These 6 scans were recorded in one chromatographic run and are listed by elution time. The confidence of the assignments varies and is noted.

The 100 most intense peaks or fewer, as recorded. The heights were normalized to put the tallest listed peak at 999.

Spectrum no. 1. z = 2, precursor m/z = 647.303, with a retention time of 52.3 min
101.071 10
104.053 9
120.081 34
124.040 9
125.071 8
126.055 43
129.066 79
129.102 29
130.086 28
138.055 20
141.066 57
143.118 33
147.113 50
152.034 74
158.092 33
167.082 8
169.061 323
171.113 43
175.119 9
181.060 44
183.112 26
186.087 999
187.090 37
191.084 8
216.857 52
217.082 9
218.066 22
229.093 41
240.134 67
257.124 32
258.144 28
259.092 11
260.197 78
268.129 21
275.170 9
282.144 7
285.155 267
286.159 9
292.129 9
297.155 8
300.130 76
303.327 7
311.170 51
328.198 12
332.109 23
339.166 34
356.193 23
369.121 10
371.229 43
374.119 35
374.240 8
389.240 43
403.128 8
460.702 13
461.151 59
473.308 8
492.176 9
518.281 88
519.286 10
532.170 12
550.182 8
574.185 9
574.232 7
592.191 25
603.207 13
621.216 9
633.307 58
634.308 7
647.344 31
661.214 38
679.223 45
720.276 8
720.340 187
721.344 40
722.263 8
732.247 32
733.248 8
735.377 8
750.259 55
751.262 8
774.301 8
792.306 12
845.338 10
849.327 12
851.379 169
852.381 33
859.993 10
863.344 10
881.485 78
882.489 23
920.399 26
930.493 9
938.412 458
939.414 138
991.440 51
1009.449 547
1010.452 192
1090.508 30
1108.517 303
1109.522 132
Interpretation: no peptide assigned

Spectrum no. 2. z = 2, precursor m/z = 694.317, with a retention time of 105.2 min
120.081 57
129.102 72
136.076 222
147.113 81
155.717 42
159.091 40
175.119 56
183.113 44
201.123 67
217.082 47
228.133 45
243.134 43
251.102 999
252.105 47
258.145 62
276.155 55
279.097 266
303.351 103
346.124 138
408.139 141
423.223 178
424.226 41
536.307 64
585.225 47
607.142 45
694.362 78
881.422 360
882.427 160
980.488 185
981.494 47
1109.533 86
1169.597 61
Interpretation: DYEVS(+27.99)ETIFEK (45%); DYEVSET(+27.99)IFEK (40%)
Peak labels, assuming the first:
147.113  y1
276.155  y2
423.223  y3
536.307  y4
881.422  y7
980.488  y8
1109.533  y9
279.097  b2
408.139  b3
129.102  y1-H2O
258.145  y2-H2O
251.102  a2
346.124  int(S(+27.99)ET)
120.081  immonium F
136.076  immonium Y
252.105  a2 13C
424.226  y3 13C
882.427  y7 13C
981.494  y8 13C

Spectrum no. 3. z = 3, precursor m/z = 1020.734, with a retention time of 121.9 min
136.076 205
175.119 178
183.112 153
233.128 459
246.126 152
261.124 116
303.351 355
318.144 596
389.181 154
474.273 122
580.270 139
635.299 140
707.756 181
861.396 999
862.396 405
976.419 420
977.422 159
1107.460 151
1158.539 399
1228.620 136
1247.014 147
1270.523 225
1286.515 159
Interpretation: C(+57.02)IGC(+57.02)AGC(+57.02)M(+15.99)MAC(+57.02)PYGAIYMDPESNTADK at M+1 (30%); C(+57.02)IGC(+57.02)AGC(+57.02)MM(+15.99)AC(+57.02)PYGAIYMDPESNTADK at M+1 (30%)
Peak labels, assuming the first:
635.299  y6
861.396  y8
976.419  y9
1107.460  y10
1270.523  y11
246.126  a2
233.128  int(PY-CO)
261.124  int(PY)
318.144  int(PYG)
389.181  int(PYGA)
136.076  immonium Y
862.396  y8 13C
977.422  y9 13C

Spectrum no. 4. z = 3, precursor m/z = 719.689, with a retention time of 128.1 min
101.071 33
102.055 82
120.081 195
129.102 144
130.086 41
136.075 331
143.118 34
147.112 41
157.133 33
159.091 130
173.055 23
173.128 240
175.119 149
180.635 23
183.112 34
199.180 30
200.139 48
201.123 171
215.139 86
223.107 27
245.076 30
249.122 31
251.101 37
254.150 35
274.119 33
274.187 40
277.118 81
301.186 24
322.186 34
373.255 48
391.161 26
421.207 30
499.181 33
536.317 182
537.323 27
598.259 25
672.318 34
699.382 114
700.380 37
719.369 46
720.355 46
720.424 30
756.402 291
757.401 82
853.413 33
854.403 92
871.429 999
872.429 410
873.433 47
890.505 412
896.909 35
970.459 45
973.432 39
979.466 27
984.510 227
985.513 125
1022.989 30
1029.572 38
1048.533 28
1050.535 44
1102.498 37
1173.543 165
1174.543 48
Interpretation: LSWDKVEDEALN(+0.98)GYYVVR (90%)
Mods: deamidation on N12; Formula: C98H145N23O32; Calculated monoisotopic mass: 2156.0426 Da; Cleavages seen: 10 of 17
Peak labels:
175.119  y1
274.187  y2
373.255  y3
536.317  y4
699.382  y5
756.402  y6
871.429  y7
984.510  y8
201.123  b2
1102.498  b9
1173.543  b10
854.403  y7-NH3
970.459  y16-NH3^2+
183.112  b2-H2O
421.207  b7-NH3^2+
173.128  a2
173.055  int(N(+0.98)G)
245.076  int(ED)
274.119  int(SW)
499.181  int(N(+0.98)GYY)
102.055  immonium E
136.075  immonium Y
159.091  immonium W
537.323  y4 13C
700.380  y5 13C
757.401  y6 13C
872.429  y7 13C
873.433  y7 13C2
985.513  y8 13C
1174.543  b10 13C

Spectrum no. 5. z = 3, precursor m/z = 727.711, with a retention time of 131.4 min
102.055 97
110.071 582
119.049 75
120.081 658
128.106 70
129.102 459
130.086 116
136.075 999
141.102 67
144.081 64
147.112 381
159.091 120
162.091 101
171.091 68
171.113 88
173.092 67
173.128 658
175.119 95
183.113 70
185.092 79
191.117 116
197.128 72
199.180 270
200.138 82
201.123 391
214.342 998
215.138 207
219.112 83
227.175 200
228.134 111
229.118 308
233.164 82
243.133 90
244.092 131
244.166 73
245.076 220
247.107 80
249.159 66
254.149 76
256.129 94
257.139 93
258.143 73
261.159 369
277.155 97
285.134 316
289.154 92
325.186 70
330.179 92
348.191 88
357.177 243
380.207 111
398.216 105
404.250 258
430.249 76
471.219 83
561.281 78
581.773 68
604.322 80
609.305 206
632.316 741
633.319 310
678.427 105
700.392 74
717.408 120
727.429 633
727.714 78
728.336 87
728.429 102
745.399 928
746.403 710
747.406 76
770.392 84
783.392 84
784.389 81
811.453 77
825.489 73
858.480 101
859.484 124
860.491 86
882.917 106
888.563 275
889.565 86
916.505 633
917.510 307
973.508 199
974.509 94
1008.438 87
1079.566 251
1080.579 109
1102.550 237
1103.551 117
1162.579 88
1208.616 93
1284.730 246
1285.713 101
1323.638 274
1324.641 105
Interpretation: none found

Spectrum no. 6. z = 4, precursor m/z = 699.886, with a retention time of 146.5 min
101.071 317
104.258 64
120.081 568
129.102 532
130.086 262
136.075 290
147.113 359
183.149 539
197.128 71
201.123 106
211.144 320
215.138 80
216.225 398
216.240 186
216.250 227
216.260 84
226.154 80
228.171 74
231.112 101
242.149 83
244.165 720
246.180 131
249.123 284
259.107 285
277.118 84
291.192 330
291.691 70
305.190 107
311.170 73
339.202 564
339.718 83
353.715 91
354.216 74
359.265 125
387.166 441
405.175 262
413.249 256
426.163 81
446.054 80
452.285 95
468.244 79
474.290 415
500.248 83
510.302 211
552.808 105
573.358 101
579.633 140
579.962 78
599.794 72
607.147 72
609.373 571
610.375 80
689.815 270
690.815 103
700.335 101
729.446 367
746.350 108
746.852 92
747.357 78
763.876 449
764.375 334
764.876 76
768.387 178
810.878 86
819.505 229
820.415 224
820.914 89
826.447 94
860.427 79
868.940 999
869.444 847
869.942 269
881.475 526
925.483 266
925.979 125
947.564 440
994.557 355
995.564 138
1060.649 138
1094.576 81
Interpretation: LKGNPVPIQLPIGAEENFQGVVDLVK plus a sodium ion in place of a proton (+21.982 Da), site not determined (90%)
Peak labels:
147.113  y1
246.180  y2
359.265  y3
474.290  y4
573.358  y5
729.446  y7
763.876  y14^2+
820.415  y15^2+
868.940  y16^2+
925.483  y17^2+
1094.576  y20^2+
413.249  b4
510.302  b5
609.373  b6
305.190  b6^2+
353.715  b7^2+
819.505  b8
947.564  b9
1060.649  b10
129.102  y1-H2O
130.086  y1-NH3
228.171  y2-H2O
860.427  y16-NH3^2+
183.149  int(PI-CO)
197.128  int(PV)
211.144  int(PI)
242.149  int(IQ)
311.170  int(NPV)
339.202  int(PIQ)
452.285  int(PIQL)
101.071  immonium Q
120.081  immonium F
354.216  b7^2+ 13C
610.375  b6 13C
764.375  y14^2+ 13C
764.876  y14^2+ 13C2
820.914  y15^2+ 13C
869.444  y16^2+ 13C
869.942  y16^2+ 13C2
925.979  y17^2+ 13C

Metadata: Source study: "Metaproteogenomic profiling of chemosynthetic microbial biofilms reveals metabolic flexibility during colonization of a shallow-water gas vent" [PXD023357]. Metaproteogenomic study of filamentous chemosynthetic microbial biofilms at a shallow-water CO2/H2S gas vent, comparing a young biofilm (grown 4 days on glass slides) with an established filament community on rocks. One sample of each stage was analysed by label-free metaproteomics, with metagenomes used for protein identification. Proteins extracted in Laemmli buffer with DTT, sonication, 95 °C, then urea; SDS-PAGE in-gel tryptic digest; label-free nanoLC-MS/MS on C18 with Q Exactive HF, data-dependent top-20 HCD; X!Tandem search against metagenomes. Recorded for this sample: organism: microbial mat metagenome (Epsilon- and Gammaproteobacteria); material: filamentous microbial biofilm; setting: shallow-water marine gas vent, about 3 m depth; extract: total protein, Laemmli buffer and urea, in-gel trypsin digest; method: label-free nanoLC-MS/MS, C18, Q Exactive HF, data-dependent acquisition. The sample was digested using trypsin.